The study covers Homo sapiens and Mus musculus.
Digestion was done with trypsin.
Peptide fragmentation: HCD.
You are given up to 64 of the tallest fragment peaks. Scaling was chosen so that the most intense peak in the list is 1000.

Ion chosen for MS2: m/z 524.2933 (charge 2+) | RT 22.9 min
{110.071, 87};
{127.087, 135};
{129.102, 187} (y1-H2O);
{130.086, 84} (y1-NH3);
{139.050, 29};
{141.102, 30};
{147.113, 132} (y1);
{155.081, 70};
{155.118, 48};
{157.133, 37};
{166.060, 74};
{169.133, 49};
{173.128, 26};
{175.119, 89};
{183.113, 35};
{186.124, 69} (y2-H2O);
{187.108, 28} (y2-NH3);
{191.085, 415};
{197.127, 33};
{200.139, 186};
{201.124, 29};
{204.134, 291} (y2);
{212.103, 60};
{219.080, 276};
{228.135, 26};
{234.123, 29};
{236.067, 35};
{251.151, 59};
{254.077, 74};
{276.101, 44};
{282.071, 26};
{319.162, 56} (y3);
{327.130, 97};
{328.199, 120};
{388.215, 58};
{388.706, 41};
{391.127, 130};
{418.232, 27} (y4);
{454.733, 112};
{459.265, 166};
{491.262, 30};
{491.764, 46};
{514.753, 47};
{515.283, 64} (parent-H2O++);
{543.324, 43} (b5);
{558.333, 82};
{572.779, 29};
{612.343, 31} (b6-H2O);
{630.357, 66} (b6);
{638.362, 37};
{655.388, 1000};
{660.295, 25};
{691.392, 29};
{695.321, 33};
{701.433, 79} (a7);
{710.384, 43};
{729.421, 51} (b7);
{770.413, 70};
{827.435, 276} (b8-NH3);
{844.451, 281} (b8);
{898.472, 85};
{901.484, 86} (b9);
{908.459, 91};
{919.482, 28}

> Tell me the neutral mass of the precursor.
Computed: 1046.572 Da. Method: (m/z − 1.00728) × 2.

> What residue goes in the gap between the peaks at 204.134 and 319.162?
gap=115.028; residue=aspartate (D); residue mass=115.027

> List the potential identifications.
RSVSLSVDGK, probability 0.99
Probably co-isolated: M[Oxidation]AGDPVANVR (2+, m/z 523.26): y1 175.119, b2 219.080, b3 276.101, b4 391.127, y4 459.265, y5 558.333, y6 655.388, y7 770.413, y9 898.472